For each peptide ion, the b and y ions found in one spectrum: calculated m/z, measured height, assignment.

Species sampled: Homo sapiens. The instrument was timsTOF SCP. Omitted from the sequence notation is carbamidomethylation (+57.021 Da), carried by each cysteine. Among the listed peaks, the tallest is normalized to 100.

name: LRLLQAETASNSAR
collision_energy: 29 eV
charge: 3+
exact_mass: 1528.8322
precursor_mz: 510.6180
270.192 <69> = b2
348.232 <100> = b6++
496.361 <81> = b4
534.263 <62> = y5
605.300 <20> = y6
624.419 <100> = b5
642.849 <70> = b12++
695.456 <47> = b6
706.348 <100> = y7
824.499 <61> = b7
835.390 <65> = y8
//

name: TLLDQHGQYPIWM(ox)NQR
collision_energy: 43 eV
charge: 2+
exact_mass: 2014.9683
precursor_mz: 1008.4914
708.367 <61> = b6
750.335 <90> = y5
765.389 <60> = b7
893.448 <66> = b8
960.472 <100> = y7
1056.511 <29> = b9
//

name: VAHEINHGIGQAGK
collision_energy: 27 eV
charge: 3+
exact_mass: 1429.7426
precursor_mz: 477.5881
275.171 <51> = y3
308.172 <73> = b3
429.714 <100> = b8++
437.214 <83> = b4
460.251 <54> = y5
486.257 <77> = b9++
497.775 <85> = y10++
550.298 <51> = b5
562.296 <74> = y11++
578.797 <71> = b11++
630.357 <82> = y7
630.826 <48> = y12++
664.341 <62> = b6
666.344 <90> = y13++
767.416 <29> = y8
//

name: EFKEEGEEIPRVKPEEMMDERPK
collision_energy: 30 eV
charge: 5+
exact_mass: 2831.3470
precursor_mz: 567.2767
244.166 <72> = y2
265.158 <64> = y4++
322.672 <89> = y5++
388.192 <56> = y6++
400.267 <75> = y3
529.309 <54> = y4
534.256 <26> = b4
582.755 <100> = y9++
631.281 <93> = y10++
644.336 <54> = y5
663.298 <31> = b5
720.320 <44> = b6
775.377 <61> = y6
849.362 <41> = b7
871.440 <71> = y14++
906.417 <27> = y7
1035.460 <28> = y8
1085.535 <31> = y18++
//

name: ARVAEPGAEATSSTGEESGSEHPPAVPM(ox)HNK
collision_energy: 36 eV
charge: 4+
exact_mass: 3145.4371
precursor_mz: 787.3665
376.706 <29> = b8++
398.251 <36> = b4
441.227 <46> = b9++
476.746 <38> = b10++
527.270 <35> = b11++
527.294 <100> = b5
545.250 <22> = y4
614.302 <26> = b13++
624.346 <15> = b6
642.303 <16> = y5
680.327 <58> = y12++
681.368 <26> = b7
708.838 <33> = y13++
741.371 <16> = y6
752.354 <22> = y14++
752.405 <18> = b8
816.875 <30> = y15++
822.379 <22> = b17++
881.397 <30> = y16++
881.448 <25> = b9
909.907 <31> = y17++
952.485 <10> = b10
960.431 <16> = y18++
1003.947 <20> = y19++
1006.514 <19> = y9
1047.463 <15> = y20++
1053.532 <16> = b11
1097.987 <27> = y21++
1133.506 <29> = y22++
1328.644 <15> = b14
//

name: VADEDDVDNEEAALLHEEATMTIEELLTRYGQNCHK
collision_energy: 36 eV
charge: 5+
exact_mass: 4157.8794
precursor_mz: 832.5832
286.140 <35> = b3
415.182 <17> = b4
582.272 <71> = y9++
638.814 <100> = y10++
645.236 <61> = b6
695.356 <60> = y11++
743.325 <99> = y6
744.305 <83> = b7
759.878 <71> = y12++
824.399 <90> = y13++
859.332 <73> = b8
880.941 <69> = y14++
933.405 <51> = b17++
973.375 <29> = b9
997.927 <66> = b18++
1033.445 <65> = b19++
//

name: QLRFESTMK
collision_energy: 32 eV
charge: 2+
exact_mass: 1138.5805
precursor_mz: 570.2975
242.150 <42> = b2
278.153 <100> = y2
379.201 <40> = y3
398.251 <43> = b3
466.233 <23> = y4
545.319 <45> = b4
595.276 <41> = y5
674.362 <32> = b5
742.344 <85> = y6
761.394 <54> = b6
862.442 <70> = b7
898.445 <41> = y7
993.482 <42> = b8
1011.529 <36> = y8
//

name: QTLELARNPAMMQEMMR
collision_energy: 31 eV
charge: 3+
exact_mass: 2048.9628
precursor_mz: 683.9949
343.198 <38> = b3
413.174 <5> = y6++
437.200 <22> = y3
463.756 <49> = b8++
472.240 <43> = b4
478.695 <29> = y7++
547.801 <58> = b10++
562.740 <26> = y9++
566.242 <47> = y4
585.324 <51> = b5
694.301 <22> = y5
697.812 <43> = y11++
733.330 <100> = y12++
789.872 <66> = y13++
825.342 <41> = y6
854.393 <39> = y14++
910.936 <68> = y15++
926.505 <27> = b8
956.382 <41> = y7
961.459 <38> = y16++
//

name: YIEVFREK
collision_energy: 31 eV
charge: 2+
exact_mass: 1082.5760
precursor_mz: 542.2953
277.155 <20> = b2
406.197 <27> = b3
432.257 <21> = y3
579.325 <24> = y4
678.393 <38> = y5
807.436 <100> = y6
808.435 <47> = b6
920.520 <26> = y7
//